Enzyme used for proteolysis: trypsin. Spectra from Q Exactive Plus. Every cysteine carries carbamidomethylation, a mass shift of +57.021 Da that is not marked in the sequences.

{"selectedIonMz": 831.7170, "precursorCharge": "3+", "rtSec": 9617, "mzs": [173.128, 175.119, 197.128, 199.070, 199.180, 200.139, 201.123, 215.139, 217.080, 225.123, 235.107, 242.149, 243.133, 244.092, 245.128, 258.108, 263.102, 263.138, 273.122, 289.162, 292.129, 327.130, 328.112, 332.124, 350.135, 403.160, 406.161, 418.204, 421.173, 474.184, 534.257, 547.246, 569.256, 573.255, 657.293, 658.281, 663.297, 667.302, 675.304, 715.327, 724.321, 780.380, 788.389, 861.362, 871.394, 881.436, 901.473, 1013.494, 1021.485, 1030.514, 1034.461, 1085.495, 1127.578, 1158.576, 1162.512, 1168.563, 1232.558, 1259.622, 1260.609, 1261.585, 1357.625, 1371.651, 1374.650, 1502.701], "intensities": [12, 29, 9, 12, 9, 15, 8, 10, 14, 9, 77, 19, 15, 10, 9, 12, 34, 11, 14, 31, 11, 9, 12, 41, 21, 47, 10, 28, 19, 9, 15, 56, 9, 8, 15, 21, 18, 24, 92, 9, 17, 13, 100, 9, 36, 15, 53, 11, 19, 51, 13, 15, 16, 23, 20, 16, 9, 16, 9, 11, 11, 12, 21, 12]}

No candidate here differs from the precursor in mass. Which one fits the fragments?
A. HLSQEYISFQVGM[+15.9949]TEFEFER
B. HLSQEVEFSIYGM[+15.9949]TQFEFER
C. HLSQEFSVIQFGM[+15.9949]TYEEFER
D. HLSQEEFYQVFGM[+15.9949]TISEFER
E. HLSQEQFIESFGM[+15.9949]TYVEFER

D
Count of matched b and y ions: 1 for A, 1 for B, 1 for C, 11 for D and 1 for E.

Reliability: almost certain
Assigned peaks: 175.119 = y1 | 667.302 = y5 | 780.380 = y6 | 881.436 = y7 | 1085.495 = y9 | 1232.558 = y10 | 724.321 = b6 | 871.394 = b7 | 1034.461 = b8 | 1162.512 = b9 | 1261.585 = b10 | 1168.563 = y10-CH4SO | 573.255 = b9-NH3^2